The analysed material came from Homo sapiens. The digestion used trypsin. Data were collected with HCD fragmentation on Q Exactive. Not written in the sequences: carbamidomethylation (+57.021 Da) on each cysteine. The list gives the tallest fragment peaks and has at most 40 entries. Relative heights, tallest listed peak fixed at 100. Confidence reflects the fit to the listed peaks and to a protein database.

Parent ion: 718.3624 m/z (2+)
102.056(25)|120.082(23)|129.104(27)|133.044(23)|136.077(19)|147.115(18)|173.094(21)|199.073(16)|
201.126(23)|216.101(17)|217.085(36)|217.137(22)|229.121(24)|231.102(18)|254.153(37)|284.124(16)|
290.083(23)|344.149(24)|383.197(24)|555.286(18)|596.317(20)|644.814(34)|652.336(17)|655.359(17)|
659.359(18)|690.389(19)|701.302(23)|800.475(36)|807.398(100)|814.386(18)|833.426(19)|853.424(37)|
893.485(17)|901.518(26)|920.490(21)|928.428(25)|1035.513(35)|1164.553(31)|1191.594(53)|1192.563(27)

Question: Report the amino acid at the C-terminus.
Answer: That is lysine (K).

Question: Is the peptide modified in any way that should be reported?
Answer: No, nothing to report.

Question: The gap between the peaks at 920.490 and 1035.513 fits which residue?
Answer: The residue matching the gap of 115.023 is aspartate (D), residue mass 115.027.

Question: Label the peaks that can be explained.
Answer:
147.115	y1
807.398	y7
920.490	y8
1035.513	y9
1164.553	y10
173.094	b2
129.104	y1-H2O
254.153	b3-H2O
383.197	b4-H2O
344.149	int(VED)
102.056	imm. E
120.082	imm. F

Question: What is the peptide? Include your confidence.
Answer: ATVEDLPSAFEEK (0.99)

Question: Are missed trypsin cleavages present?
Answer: No site was missed.

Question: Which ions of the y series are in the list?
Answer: y1, y7, y8, y9 and y10.

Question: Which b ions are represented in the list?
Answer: b2.

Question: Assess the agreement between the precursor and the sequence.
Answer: By calculation the m/z is 718.3512, which means an error of +15.6 ppm.